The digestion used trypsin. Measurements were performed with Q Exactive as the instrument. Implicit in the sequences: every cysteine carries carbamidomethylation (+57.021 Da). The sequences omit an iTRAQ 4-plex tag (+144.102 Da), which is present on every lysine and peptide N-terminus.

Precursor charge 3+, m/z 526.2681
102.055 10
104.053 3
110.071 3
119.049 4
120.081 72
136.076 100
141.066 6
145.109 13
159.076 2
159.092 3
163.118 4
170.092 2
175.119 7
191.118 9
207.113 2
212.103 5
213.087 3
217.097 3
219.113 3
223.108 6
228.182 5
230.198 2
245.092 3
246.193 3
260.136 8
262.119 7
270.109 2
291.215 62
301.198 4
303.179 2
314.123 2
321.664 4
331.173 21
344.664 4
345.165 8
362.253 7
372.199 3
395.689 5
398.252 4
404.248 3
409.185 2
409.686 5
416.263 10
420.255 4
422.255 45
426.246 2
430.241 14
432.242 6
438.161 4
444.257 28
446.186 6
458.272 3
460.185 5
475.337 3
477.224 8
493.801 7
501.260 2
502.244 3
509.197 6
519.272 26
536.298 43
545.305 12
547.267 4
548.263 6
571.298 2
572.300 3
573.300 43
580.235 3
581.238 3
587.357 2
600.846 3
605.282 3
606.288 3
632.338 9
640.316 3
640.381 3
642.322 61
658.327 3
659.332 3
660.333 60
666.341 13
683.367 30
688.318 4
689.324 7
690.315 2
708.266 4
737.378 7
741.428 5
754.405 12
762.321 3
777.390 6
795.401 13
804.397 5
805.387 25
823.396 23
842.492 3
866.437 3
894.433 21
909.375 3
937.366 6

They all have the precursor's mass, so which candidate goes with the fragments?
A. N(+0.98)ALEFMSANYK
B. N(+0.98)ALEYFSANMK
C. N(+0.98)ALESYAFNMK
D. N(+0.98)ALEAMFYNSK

C (N(+0.98)ALESYAFNMK).

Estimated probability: 99%
Interpreted peaks: imm(E) = 102.055; imm(M) = 104.053; imm(F) = 120.081; imm(Y) = 136.076; intact tag = 145.109; internal-AF-CO = 191.118; internal-AF = 219.113; b1 = 260.136; internal-FN = 262.119; y1 = 291.215; a2 = 303.179; b2 = 331.173; y2-H2O = 404.248; a3 = 416.263; y2 = 422.255; b3-H2O = 426.246; b3 = 444.257; y3-NH3 = 519.272; y3 = 536.298; a4 = 545.305; b4 = 573.300; a5 = 632.338; b5-H2O = 642.322; y10²⁺ = 659.332; b5 = 660.333; y4-NH3 = 666.341; y4 = 683.367; y5-NH3 = 737.378; y5 = 754.405; a6 = 795.401; b6-H2O = 805.387; b6 = 823.396; a7 = 866.437; b7 = 894.433